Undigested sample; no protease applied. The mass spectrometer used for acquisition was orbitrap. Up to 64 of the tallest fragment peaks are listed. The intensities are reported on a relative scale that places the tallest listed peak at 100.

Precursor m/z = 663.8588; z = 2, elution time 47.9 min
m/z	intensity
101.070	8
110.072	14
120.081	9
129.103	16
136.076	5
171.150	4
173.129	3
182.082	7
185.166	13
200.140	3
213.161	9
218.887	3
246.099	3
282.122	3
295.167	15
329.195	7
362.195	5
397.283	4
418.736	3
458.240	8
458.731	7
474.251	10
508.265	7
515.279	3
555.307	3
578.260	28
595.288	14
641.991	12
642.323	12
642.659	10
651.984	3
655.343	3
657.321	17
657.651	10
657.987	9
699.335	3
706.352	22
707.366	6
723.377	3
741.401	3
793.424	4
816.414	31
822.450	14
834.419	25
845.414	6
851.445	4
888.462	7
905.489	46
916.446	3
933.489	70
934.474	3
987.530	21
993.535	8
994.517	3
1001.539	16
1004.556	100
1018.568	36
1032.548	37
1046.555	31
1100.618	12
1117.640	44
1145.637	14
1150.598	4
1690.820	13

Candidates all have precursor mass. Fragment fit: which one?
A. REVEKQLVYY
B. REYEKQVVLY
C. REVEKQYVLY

B

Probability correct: 99%
Peak labels: 182.08 y(1) | 295.17 y(2) | 578.26 b(4) | 706.35 b(5) | 834.42 b(6) | 933.49 b(7) | 1032.55 b(8) | 1145.64 b(9) | 816.41 b(6)-H2O | 916.45 b(7)-NH3 | 458.24 b(7)-H2O 2+ | 458.73 b(7)-NH3 2+ | 508.27 b(8)-NH3 2+ | 905.49 a(7) | 1004.56 a(8) | 1117.64 a(9) | 655.34 parent-NH3 2+ | 101.07 immonium Q | 136.08 immonium Y